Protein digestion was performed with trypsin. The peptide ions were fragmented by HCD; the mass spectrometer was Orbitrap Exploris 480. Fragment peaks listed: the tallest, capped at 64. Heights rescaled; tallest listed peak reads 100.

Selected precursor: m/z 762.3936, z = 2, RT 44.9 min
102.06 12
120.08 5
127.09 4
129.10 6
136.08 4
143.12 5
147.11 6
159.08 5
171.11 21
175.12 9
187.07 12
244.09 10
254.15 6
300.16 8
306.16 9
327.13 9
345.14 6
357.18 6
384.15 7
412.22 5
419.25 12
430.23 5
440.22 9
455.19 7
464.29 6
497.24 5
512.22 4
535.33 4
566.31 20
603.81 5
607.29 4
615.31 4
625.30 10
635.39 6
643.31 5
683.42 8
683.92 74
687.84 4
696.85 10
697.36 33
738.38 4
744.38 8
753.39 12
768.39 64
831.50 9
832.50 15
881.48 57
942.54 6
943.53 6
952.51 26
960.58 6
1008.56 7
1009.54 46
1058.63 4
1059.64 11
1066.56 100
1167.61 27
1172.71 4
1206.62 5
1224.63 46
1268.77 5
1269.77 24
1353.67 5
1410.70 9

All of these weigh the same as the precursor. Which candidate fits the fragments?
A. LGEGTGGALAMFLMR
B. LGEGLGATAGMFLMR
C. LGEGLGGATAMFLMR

The answer is LGEGTGGALAMFLMR, option A. b and y ions that find a matching peak: 18 for A, 12 for B and 13 for C.

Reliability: confident
Peak assignments:
175.12: y1
306.16: y2
419.25: y3
566.31: y4
697.36: y5
768.39: y6
881.48: y7
952.51: y8
1009.54: y9
1066.56: y10
1167.61: y11
1224.63: y12
1353.67: y13
1410.70: y14
171.11: b2
300.16: b3
357.18: b4
643.31: b8
1206.62: y12-H2O
603.81: y12-H2O++
696.85: y14-H2O++
440.22: b5-H2O
497.24: b6-H2O
625.30: b8-H2O
738.38: b9-H2O
143.12: a2
615.31: a8
753.39: prec-H2O++
159.08: internal GT
187.07: internal GE
244.09: internal GEG
345.14: internal GEGT
102.06: immonium E
120.08: immonium F
Likely co-fragmented peptide: VGPPIVQPFIDLVK/2 at m/z 761.46, with y1 147.11, b3 254.15, b5 464.29, y7 831.50, y9 1058.63, y11 1268.77